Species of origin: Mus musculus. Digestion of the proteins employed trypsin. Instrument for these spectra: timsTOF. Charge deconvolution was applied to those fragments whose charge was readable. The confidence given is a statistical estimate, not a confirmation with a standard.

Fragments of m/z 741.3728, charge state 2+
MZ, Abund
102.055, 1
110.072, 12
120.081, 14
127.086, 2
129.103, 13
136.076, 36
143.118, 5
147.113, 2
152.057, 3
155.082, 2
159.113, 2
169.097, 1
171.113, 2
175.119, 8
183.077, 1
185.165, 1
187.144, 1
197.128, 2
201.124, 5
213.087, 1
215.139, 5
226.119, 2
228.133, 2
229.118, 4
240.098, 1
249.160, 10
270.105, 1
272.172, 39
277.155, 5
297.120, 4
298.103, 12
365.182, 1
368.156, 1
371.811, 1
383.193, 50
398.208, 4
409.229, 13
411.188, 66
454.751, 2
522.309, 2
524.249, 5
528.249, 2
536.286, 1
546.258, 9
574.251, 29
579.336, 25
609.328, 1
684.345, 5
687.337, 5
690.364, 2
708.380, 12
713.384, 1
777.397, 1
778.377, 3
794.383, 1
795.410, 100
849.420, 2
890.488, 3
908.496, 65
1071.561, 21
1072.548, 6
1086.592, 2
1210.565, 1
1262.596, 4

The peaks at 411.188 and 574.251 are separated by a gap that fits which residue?
The gap amounts to 163.063; the matching residue is tyrosine (Y) at residue mass 163.063.

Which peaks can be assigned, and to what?
y7 795.410
b4 411.188
y8 908.496
a4 383.193
y2 272.172
imm. Y 136.076
b5 574.251
y5 579.336
y9 1071.561
y3 409.229
imm. H 110.072
y6 708.380
b3 298.103
int(LY-CO) 249.160
a5 546.258
y1 175.119
int(IS) 201.124
int(LY) 277.155
int(GL-CO) 143.118
b6 687.337
int(DL) 229.118
y7++ 398.208
y7-NH3 778.377
y8-H2O 890.488
a2 155.082
int(GL) 171.113
y4 522.309
y6-H2O 690.364
y8++ 454.751
a3 270.105
imm. E 102.055
b11 1210.565
y7-H2O 777.397
y9++ 536.286
b2 183.077

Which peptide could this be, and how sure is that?
[-17.0265]-QADLYISEGLHPR
Reliability: firm

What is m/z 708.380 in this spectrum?
At m/z 708.380: y6, corresponding to the last 6 residues (EGLHPR), charge 1+.

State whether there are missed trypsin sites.
The peptide contains none.

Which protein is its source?
T-complex protein 1 subunit zeta (Cct6a, P80317), residues 105 to 117 (shared; other genes: 1).

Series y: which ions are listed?
y1, y2, y3, y4, y5, y6, y7, y8 and y9.